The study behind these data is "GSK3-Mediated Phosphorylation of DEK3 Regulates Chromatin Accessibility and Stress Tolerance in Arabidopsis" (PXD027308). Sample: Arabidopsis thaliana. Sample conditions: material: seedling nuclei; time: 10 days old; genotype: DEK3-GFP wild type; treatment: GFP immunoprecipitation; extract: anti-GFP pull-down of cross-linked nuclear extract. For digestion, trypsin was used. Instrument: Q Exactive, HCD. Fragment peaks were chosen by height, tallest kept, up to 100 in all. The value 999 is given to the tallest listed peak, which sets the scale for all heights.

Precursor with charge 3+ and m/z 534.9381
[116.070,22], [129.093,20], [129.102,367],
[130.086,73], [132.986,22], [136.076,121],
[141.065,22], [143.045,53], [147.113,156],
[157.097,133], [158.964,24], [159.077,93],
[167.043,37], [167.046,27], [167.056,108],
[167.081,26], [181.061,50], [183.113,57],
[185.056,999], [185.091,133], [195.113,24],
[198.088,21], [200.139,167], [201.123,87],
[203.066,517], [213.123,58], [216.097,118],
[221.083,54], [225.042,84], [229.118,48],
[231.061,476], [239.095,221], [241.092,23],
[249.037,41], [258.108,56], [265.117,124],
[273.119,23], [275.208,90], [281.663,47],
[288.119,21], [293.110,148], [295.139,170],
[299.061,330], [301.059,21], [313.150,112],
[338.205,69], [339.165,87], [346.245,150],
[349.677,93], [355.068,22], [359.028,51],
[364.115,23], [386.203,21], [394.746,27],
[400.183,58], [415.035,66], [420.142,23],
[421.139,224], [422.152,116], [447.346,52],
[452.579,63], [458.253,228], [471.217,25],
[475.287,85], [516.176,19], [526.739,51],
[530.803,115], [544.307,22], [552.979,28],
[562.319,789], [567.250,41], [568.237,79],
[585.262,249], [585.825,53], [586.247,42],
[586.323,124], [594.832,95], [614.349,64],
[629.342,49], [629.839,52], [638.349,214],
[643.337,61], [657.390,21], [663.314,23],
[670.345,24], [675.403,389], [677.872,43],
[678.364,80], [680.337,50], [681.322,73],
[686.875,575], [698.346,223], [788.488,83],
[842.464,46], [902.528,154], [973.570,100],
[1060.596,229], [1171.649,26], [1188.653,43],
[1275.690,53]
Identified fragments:
147.113	y(1) +K
275.208	y(2) +K
346.245	y(3) +A
973.570	y(9)
1060.596	y(10) +S
530.803	y(10)(2+)
1188.653	y(11) +Q
594.832	y(11)(2+)
1275.690	y(12) +S
638.349	y(12)(2+)
686.875	y(13)(2+) +P
458.253	y(13)(3+)
231.061	b(2) +DD
129.102	y(1)-H2O
130.086	y(1)-NH3
585.825	y(11)-H2O(2+)
586.323	y(11)-NH3(2+)
629.342	y(12)-H2O(2+)
629.839	y(12)-NH3(2+)
677.872	y(13)-H2O(2+)
678.364	y(13)-NH3(2+)
203.066	a(2)
295.139	internal-PSQ-H2O
313.150	internal-PSQ
400.183	internal-PSQS
Ranked matches:
#1 DDPSQSTNVLGE[Methyl]AKK	very low, 25%